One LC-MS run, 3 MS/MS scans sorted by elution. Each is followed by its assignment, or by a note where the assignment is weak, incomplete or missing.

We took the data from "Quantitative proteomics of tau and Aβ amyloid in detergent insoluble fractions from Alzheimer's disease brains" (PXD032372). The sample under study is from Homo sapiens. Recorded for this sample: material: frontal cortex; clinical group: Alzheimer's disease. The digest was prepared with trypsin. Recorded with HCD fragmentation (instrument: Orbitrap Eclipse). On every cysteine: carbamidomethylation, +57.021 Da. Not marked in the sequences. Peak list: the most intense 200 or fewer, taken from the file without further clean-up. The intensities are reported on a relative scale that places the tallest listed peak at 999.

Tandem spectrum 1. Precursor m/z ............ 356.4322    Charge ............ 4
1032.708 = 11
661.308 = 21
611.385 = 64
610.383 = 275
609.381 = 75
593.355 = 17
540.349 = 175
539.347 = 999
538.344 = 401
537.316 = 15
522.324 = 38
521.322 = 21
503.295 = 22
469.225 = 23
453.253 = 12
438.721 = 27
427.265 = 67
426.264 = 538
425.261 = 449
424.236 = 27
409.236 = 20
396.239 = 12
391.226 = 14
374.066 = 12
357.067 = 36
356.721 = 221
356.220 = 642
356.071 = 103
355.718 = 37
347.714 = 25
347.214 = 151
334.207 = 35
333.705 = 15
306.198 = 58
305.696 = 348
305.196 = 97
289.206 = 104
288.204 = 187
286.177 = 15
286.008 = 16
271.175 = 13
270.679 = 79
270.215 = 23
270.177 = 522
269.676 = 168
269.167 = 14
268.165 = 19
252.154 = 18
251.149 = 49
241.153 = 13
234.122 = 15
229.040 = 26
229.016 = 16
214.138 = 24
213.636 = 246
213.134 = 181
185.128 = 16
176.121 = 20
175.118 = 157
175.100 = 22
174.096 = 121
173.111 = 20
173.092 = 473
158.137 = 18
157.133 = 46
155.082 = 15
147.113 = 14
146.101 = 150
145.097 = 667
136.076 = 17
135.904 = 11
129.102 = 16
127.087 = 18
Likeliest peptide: M(ox)EQARDHLHLR selected as M+1
Chance of being right: 75%
Alternatives: another sequence or form (25%)
Precursor neutral mass: 1421.700 Da (M+1 peak)
Annotated peaks: 175.118 is y1+, 288.204 is y2+, 425.261 is y3+, 213.134 is y3++, 538.344 is y4+, 269.676 is y4++, 271.175 is y2-NH3+, 521.322 is y4-NH3+, 176.121 is y1+ iso1, 270.177 is y4++ iso1, 270.679 is y4++ iso2, 522.324 is y4-NH3+ iso1, 539.347 is y4+ iso1, 540.349 is y4+ iso2

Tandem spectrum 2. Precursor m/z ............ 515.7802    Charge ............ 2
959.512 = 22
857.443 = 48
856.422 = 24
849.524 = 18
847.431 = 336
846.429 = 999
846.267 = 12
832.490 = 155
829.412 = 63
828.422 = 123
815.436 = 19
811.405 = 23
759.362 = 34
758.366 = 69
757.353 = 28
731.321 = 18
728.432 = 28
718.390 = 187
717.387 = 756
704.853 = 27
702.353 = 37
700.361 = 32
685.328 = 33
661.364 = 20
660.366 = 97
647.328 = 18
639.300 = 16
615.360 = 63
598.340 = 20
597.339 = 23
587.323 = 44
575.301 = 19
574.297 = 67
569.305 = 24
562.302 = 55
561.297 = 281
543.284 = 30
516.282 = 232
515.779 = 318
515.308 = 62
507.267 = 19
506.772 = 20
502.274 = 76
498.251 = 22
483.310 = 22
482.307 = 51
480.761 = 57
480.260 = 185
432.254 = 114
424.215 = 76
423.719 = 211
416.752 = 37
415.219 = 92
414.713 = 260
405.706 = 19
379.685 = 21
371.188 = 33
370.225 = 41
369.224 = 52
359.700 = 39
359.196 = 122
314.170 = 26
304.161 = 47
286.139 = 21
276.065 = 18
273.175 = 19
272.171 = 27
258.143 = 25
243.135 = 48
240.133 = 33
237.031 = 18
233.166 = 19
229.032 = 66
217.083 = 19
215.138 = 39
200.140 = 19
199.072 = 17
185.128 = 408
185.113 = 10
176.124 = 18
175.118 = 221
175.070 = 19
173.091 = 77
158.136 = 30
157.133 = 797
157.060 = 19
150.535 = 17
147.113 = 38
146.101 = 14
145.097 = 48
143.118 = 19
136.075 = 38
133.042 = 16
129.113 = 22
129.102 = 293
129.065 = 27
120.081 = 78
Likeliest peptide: ALEGVEKER
Chance of being right: 99%
Monoisotopic mass: 1029.5455 Da; Bonds covered: 8 of 8; Precursor neutral mass: 1029.546 Da; Stretches of unproven order: none
Annotated peaks: 175.118 is y1+, 304.161 is y2+, 432.254 is y3+, 561.297 is y4+, 660.366 is y5+, 717.387 is y6+, 359.196 is y6++, 846.429 is y7+, 423.719 is y7++, 959.512 is y8+, 480.260 is y8++, 185.128 is b2+, 314.170 is b3+, 371.188 is b4+, 543.284 is y4-H2O+, 700.361 is y6-NH3+, 828.422 is y7-H2O+, 414.713 is y7-H2O++, 157.133 is a2+, 506.772 is p-H2O++, 507.267 is p-NH3++, 515.779 is p++, 215.138 is LE-CO internal, 240.133 is EK-H2O internal, 243.135 is LE internal, 258.143 is EK internal, 286.139 is EGV internal, 129.113 is immonium R, 158.136 is a2+ iso1, 176.124 is y1+ iso1, 359.700 is y6++ iso1, 415.219 is y7-H2O++ iso1, 480.761 is y8++ iso1, 516.282 is p++ iso1, 562.302 is y4+ iso1, 661.364 is y5+ iso1, 718.390 is y6+ iso1, 847.431 is y7+ iso1

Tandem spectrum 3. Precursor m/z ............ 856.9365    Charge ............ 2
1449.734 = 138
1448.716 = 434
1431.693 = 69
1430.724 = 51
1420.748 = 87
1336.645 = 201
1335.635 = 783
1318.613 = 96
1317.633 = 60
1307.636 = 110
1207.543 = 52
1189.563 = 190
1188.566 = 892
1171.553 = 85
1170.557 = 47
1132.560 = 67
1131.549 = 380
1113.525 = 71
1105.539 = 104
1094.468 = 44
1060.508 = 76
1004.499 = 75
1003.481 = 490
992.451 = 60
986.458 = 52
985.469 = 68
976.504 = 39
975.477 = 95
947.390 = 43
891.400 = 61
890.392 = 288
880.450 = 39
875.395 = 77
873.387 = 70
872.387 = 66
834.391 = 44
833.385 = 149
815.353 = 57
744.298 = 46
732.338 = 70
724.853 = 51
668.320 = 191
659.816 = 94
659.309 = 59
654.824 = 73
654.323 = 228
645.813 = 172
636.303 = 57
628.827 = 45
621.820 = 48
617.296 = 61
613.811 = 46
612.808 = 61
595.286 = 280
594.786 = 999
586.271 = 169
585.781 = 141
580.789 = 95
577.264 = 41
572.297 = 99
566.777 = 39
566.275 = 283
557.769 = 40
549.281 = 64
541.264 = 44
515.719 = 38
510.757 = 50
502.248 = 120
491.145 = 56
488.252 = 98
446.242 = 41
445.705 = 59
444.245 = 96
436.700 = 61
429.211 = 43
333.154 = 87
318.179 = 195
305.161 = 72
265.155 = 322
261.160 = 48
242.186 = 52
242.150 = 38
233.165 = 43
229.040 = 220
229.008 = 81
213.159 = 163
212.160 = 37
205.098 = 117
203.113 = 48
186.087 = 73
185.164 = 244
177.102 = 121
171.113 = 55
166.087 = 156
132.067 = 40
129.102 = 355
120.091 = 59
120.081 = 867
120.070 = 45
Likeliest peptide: KLSDQCTGLQGFLVF
Chance of being right: 99%
Monoisotopic mass: 1711.8603 Da; Bonds covered: 12 of 14; Precursor neutral mass: 1711.858 Da; Stretches of unproven order: K1-L2, S3-D4
Annotated peaks: 166.087 is y1+, 265.155 is y2+, 242.186 is b2+, 444.245 is b4+, 572.297 is b5+, 732.338 is b6+, 833.385 is b7+, 890.392 is b8+, 445.705 is b8++, 1003.481 is b9+, 502.248 is b9++, 1131.549 is b10+, 566.275 is b10++, 1188.566 is b11+, 594.786 is b11++, 1335.635 is b12+, 668.320 is b12++, 1448.716 is b13+, 724.853 is b13++, 872.387 is b8-H2O+, 873.387 is b8-NH3+, 436.700 is b8-H2O++, 985.469 is b9-H2O+, 986.458 is b9-NH3+, 1113.525 is b10-H2O+, 557.769 is b10-NH3++, 1170.557 is b11-H2O+, 1171.553 is b11-NH3+, 585.781 is b11-H2O++, 586.271 is b11-NH3++, 1317.633 is b12-H2O+, 1318.613 is b12-NH3+, 659.309 is b12-H2O++, 659.816 is b12-NH3++, 1430.724 is b13-H2O+, 1431.693 is b13-NH3+, 1307.636 is a12+, 171.113 is GL internal, 177.102 is GF-CO internal, 185.164 is LV-CO internal, 186.087 is QG internal, 205.098 is GF internal, 213.159 is LV internal, 233.165 is FL-CO internal, 242.150 is LQ internal, 261.160 is FL internal, 318.179 is GFL internal, 333.154 is QGF internal, 446.242 is LQGF internal, 120.081 is immonium F, 566.777 is b10++ iso1, 595.286 is b11++ iso1, 834.391 is b7+ iso1, 891.400 is b8+ iso1, 1132.560 is b10+ iso1, 1189.563 is b11+ iso1, 1336.645 is b12+ iso1